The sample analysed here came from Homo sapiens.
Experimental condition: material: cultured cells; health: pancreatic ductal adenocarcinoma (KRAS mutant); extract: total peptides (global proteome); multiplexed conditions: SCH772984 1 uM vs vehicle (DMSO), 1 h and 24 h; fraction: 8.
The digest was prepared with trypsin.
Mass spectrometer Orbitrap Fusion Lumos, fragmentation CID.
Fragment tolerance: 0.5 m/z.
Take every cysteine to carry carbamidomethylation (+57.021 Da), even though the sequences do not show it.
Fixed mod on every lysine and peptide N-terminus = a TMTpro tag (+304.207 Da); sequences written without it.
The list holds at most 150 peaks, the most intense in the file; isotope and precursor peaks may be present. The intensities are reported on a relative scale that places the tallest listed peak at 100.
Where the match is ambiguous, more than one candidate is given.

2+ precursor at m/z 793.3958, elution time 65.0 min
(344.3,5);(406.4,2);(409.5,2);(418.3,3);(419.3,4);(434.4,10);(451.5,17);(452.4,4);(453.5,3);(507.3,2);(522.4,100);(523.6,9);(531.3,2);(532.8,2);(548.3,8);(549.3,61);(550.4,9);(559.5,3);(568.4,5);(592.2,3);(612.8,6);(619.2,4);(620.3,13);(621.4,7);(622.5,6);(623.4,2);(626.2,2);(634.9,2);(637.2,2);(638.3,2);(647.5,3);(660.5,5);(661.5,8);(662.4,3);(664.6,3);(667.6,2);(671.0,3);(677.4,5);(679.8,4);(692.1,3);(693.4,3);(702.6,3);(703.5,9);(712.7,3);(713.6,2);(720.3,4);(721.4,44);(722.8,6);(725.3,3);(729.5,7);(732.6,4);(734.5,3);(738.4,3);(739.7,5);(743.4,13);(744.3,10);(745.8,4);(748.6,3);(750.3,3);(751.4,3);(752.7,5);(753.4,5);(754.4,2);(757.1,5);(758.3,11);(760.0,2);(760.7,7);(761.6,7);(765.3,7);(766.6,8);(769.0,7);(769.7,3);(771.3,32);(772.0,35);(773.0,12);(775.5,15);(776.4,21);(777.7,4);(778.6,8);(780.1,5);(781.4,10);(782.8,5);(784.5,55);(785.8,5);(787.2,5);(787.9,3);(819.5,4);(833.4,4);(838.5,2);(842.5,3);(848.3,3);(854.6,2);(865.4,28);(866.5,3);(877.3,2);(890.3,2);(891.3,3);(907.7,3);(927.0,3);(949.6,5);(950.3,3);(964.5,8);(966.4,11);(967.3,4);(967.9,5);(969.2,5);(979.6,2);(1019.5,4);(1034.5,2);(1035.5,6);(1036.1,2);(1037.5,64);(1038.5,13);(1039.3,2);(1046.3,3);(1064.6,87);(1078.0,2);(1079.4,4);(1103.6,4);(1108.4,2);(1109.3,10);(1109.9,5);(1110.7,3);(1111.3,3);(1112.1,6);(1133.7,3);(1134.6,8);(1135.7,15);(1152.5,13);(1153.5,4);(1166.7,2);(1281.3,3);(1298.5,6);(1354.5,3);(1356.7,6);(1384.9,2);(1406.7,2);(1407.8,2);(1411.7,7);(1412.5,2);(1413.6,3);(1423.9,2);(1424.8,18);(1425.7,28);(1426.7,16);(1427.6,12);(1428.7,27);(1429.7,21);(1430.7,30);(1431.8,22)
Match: EDATPMDAYLR
Assignment confidence: almost certain, 99%
Mods: only the fixed ones
Formula: C62[13C]7H109N15[15N]2O23S
Calculated monoisotopic mass: 1584.7778 Da
Matched intensity: 45%
Backbone bonds with an ion: 7 of 10
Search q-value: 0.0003
From protein: OTU domain-containing protein 4 (OTUD4, Q01804)
Residues: 20-30
Taxon: Homo sapiens
Order not fixed by the main ion series: P5-D7, Y9-L10
Explained peaks:
434.4	b1
451.5	y3
452.4	y3 M+1
522.4	y4
523.6	y4 M+1
531.3	b2-H2O
549.3	b2
550.4	b2 M+1
620.3	b3
621.4	b3 M+1
693.4	a4
703.5	b4-H2O
721.4	b4
784.5	precursor-H2O²⁺
865.4	y7
866.5	y7 M+1
966.4	y8
967.3	y8 M+1
1037.5	y9
1038.5	y9 M+1
1064.6	b7
1134.6	y10-H2O
1135.7	b8
1152.5	y10
1153.5	y10 M+1
1411.7	b10